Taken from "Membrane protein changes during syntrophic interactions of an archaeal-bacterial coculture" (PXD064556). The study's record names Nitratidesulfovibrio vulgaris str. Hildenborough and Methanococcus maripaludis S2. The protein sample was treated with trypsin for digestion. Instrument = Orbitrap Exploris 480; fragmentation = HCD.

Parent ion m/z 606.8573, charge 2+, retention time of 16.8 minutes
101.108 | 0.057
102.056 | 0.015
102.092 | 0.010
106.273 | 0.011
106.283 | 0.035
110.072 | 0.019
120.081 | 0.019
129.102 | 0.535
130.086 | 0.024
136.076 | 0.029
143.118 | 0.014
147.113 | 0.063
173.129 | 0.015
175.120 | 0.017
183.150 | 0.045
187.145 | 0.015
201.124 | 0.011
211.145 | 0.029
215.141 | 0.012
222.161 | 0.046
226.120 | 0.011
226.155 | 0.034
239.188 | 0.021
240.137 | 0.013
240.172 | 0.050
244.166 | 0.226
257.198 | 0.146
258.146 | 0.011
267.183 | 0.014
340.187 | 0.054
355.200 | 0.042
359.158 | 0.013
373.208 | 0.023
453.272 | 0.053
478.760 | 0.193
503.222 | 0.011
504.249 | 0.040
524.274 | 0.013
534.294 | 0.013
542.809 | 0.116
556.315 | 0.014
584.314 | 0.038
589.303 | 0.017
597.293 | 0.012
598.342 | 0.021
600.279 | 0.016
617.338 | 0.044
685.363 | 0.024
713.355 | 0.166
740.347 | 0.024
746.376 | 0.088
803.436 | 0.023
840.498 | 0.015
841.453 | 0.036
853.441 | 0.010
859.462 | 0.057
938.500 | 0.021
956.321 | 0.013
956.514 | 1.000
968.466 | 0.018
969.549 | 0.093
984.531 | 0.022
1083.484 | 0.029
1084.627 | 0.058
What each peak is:
* 101.108 = a(1)
* 102.056 = E immonium
* 129.102 = y(1)-H2O
* 130.086 = y(1)-NH3
* 147.113 = y(1)
* 183.150 = int(PL-CO)
* 211.145 = int(PL)
* 226.155 = y(2)-H2O
* 239.188 = b(2)-H2O
* 240.172 = b(2)-NH3
* 244.166 = y(2)
* 257.198 = b(2)
* 340.187 = int(PLE)
* 355.200 = y(3)-H2O
* 373.208 = y(3)
* 453.272 = int(PLEL)
* 478.760 = y(8)++
* 503.222 = int(ELME)
* 504.249 = y(4)
* 534.294 = y(9)-NH3++
* 542.809 = y(9)++
* 584.314 = int(PLELM)
* 598.342 = precursor-NH3++
* 617.338 = y(5)
* 713.355 = int(PLELME)
* 746.376 = y(6)
* 840.498 = b(7)
* 841.453 = y(7)-H2O
* 859.462 = y(7)
* 938.500 = y(8)-H2O
* 956.514 = y(8)
* 969.549 = b(8)
Call: KKPLELMEPK (firm, 99%)
Calculated monoisotopic mass: 1211.6948 Da; Precursor error: +4.3 ppm; Protein: Small ribosomal subunit protein uS9 (rps9, Q6LXM5); Taxon: Methanococcus maripaludis; Observed mass: 1211.700 Da; Termini: one end was not made by the enzyme; Residues the ladder does not order: none